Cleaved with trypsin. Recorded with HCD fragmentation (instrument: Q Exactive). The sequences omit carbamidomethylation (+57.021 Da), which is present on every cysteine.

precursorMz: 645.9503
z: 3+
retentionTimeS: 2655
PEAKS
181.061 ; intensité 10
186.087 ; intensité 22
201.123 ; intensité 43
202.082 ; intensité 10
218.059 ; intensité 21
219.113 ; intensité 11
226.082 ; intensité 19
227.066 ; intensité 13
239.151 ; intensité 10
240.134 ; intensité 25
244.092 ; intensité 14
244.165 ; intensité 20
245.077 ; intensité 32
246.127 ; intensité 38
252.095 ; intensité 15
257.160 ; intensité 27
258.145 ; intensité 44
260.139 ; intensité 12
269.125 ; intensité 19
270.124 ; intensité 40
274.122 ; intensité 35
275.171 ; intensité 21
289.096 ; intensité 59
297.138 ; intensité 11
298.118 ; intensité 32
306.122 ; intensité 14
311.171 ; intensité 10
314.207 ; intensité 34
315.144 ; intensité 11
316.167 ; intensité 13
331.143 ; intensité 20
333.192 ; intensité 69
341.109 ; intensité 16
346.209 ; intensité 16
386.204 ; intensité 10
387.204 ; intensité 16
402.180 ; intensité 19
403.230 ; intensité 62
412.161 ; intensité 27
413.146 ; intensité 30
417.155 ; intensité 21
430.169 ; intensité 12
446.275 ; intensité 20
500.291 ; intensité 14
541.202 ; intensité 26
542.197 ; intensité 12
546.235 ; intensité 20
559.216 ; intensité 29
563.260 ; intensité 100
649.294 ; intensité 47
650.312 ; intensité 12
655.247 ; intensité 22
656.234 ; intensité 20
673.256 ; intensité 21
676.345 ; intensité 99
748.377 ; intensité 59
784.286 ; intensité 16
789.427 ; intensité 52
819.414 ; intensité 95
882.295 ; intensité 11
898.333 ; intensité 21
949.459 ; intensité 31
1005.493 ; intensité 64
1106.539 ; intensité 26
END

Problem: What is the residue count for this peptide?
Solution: Residues: 16.

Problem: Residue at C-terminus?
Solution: Lysine [K].

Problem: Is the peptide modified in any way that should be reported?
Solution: The answer is no.

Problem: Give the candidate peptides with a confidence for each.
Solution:
  QWDENQDACLLCGAQK: secure

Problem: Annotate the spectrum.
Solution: 563.260 [y(5)+] | 676.345 [y(6)+] | 403.230 [y(4)+] | 289.096 [int CGA] | 789.427 [y(7)+] | 258.145 [y(2)-NH3+] | 246.127 [int CL-CO] | 274.122 [int CL] | 245.077 [int DE] | 298.118 [b(2)-NH3+] | 949.459 [y(8)+] | 413.146 [b(3)-NH3+] | 559.216 [b(4)+] | 412.161 [b(3)-H2O+] | 257.160 [y(2)-H2O+] | 541.202 [b(4)-H2O+] | 655.247 [b(5)-H2O+] | 275.171 [y(2)+] | 218.059 [int CG] | 417.155 [int CGAQ] | 898.333 [b(7)-H2O+] | 673.256 [b(5)+] | 331.143 [int LCG] | 546.235 [y(5)-NH3+] | 656.234 [b(5)-NH3+] | 226.082 [int EN-H2O] | 402.180 [a(3)+] | 784.286 [b(6)-NH3+] | 346.209 [y(3)+] | 387.204 [int CLL] | 244.092 [int EN] | 227.066 [int DE-H2O] | 430.169 [b(3)+] | 297.138 [b(2)-H2O+] | 315.144 [b(2)+] | 386.204 [y(4)-NH3+]
Looks chimeric with: NATWAVSNLCR, charge 2, m/z 646.31; its peaks: 186.087 [b(2)+] | 748.377 [y(6)+] | 819.414 [y(7)+] | 1005.493 [y(8)+] | 1106.539 [y(9)+]